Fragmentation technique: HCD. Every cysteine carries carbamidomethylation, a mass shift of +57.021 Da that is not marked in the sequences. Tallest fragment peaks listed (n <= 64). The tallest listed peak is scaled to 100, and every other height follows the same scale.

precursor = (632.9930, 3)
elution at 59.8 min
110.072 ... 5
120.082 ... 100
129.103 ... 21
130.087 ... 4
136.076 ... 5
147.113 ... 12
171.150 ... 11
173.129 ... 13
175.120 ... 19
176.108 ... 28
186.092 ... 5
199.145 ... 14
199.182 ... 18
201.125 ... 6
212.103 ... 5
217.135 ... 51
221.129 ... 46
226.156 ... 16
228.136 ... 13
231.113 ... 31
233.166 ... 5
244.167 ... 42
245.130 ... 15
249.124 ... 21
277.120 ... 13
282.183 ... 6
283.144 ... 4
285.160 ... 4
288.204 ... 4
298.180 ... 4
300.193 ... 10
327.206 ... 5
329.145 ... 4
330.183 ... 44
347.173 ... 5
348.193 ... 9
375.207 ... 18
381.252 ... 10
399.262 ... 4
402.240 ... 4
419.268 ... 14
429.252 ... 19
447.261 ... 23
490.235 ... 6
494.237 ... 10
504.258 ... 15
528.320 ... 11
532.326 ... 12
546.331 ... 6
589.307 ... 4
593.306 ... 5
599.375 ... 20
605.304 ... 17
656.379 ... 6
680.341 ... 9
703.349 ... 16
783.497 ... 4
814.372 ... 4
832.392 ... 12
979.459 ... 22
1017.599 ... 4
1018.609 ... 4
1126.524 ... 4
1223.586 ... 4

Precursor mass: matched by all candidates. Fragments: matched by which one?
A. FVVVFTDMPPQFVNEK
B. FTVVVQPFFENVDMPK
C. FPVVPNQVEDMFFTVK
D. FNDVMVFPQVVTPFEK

Select B (FTVVVQPFFENVDMPK). The matched b and y ions number 1 for A, 14 for B, 2 for C and 1 for D.

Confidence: confident
Marked peaks: {"120.082": "imm F", "217.135": "internal-PF-CO", "221.129": "a2", "330.183": "b3-H2O", "244.167": "y2", "231.113": "b2-H2O", "447.261": "b4", "979.459": "y8", "249.124": "b2", "129.103": "y1-H2O", "429.252": "b4-H2O", "375.207": "y3", "226.156": "y2-H2O", "703.349": "y6", "245.130": "internal-PF", "199.145": "internal-VV", "419.268": "a4", "173.129": "internal-TV-CO", "228.136": "internal-VQ", "277.120": "internal-FE", "832.392": "y7", "147.113": "y1", "528.320": "b5-H2O", "171.150": "internal-VV-CO", "300.193": "internal-TVV", "348.193": "b3", "656.379": "b6-H2O", "282.183": "internal-TVV-H2O", "546.331": "b5", "201.125": "internal-TV", "490.235": "y4", "327.206": "internal-VVQ", "399.262": "internal-TVVV", "329.145": "internal-NVD", "1126.524": "y9", "589.307": "y5", "1223.586": "y10", "130.087": "y1-NH3"}